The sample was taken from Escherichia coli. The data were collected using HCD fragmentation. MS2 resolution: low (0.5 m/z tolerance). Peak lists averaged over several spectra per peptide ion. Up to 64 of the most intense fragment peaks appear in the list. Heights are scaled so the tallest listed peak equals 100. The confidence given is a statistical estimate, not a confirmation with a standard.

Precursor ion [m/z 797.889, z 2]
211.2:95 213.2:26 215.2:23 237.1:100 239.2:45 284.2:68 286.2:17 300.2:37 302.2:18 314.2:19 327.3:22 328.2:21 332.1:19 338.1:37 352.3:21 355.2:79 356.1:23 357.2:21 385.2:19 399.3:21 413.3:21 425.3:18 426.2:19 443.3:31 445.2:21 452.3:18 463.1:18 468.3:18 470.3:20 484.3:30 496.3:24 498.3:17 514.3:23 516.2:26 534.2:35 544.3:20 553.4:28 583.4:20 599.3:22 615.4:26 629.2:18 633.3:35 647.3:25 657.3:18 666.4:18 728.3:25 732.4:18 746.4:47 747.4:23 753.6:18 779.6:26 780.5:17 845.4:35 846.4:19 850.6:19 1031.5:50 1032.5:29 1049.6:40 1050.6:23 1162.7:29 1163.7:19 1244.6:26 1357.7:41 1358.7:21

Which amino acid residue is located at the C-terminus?
M, methionine.

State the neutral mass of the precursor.
The value is 1593.763 Da, the product of (m/z − 1.00728) and 2.

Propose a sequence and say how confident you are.
- VLDDTMAVADILTSM, probability 99%

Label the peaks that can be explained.
237.1  y2
338.1  y3
213.2  b2
328.2  b3
443.3  b4
544.3  b5
746.4  b7
845.4  b8
1031.5  b10
732.4  y7-18
425.3  b4-18
657.3  b6-18
728.3  b7-18
300.2  a3
516.2  a5
647.3  a6
747.4  b7 isotope
846.4  b8 isotope
1032.5  b10 isotope

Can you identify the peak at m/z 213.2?
You are looking at b2 at m/z 213.2, which corresponds to the first 2 residues (VL), charge 1+.

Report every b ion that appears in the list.
b2, b3, b4, b5, b7, b8 and b10.